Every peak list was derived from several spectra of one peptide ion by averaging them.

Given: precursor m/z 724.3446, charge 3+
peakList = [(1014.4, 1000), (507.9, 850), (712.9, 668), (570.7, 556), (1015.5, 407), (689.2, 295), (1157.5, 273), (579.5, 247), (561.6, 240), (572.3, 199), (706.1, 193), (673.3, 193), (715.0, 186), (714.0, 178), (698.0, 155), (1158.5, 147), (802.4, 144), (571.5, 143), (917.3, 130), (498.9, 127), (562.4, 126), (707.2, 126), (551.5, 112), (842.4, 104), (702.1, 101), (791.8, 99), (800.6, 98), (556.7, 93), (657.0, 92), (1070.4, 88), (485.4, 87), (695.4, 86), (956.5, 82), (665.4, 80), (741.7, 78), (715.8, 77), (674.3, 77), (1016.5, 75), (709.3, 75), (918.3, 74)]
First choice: SPFLHIFNNSPDETSFYR, probability 99%
Modifications: none
Monoisotopic mass: 2170.0120 Da
Share of listed intensity explained: 53%
Source protein: Protein transport protein sec23-2 (sec232, O94672)
Position in protein: 586-603
Organism: Schizosaccharomyces pombe
Order taken from the database: S1-F7, P11-D12, S15-R18
Assignments: {"507.9": "y8^2", "551.5": "y9^2", "572.3": "y4", "579.5": "b10^2", "665.4": "y11^2", "673.3": "y5", "674.3": "y5 isotope", "695.4": "b6 or y17^3", "800.6": "b14^2", "802.4": "y6", "842.4": "b7", "917.3": "y7 or b16^2", "956.5": "b8", "1014.4": "y8", "1015.5": "y8 isotope", "1070.4": "b9", "1157.5": "b10", "1158.5": "b10 isotope"}

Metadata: Sample source (organism): Schizosaccharomyces pombe. Fragmentation method: CID. The fragment scans are low resolution (about ±0.5 m/z).